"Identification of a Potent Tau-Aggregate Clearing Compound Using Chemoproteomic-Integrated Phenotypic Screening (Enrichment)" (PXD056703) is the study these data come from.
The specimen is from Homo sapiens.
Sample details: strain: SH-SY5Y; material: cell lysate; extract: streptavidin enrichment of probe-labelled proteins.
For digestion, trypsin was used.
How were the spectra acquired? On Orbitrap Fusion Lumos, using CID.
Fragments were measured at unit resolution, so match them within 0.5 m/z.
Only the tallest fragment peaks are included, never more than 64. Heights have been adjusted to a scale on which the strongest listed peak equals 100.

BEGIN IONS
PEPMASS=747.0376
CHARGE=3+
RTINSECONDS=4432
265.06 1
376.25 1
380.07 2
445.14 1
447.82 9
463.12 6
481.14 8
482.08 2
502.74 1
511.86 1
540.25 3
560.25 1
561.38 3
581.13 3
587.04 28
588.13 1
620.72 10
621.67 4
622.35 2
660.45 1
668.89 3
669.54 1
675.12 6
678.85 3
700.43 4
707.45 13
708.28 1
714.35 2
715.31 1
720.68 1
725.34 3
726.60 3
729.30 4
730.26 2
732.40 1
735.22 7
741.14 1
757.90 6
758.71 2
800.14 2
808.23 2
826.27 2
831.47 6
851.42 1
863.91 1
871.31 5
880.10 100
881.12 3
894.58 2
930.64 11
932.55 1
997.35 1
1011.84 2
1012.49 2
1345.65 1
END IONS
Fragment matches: [(561.38, "y3+ +GQK(+229.16)"), (447.82, "y6++ +PHV"), (540.25, "y8++ +GQ"), (678.85, "y10++ +NY"), (707.45, "y11++ +G"), (757.90, "y12++ +T"), (880.10, "y14++ +PF"), (587.04, "y14+++"), (930.64, "y15++ +T"), (620.72, "y15+++"), (675.12, "y16+++ +Y"), (380.07, "b3+ +TDY"), (481.14, "b4+ +T"), (725.34, "b6+ +PF"), (826.27, "b7+ +T"), (463.12, "b4-H2O+"), (482.08, "b4+ 13C")]
Match: TDYTPFTGNYGQPHVGQK(+229.16) (99%)
Mods: a TMT 6/10/11-plex tag on K18
Elemental formula: C98[13C]4H148N25[15N]O31
Theoretical neutral mass: 2238.0908 Da
Mass error: +0.1 ppm
Protein match: Transcription regulator protein BACH2 (BACH2, Q9BYV9)
Organism: Homo sapiens
Observed mass: 2238.091 Da
Order not fixed by the main ion series: T1-D2, P5-F6, N9-Y10, G11-Q12, P13-V15, G16-K18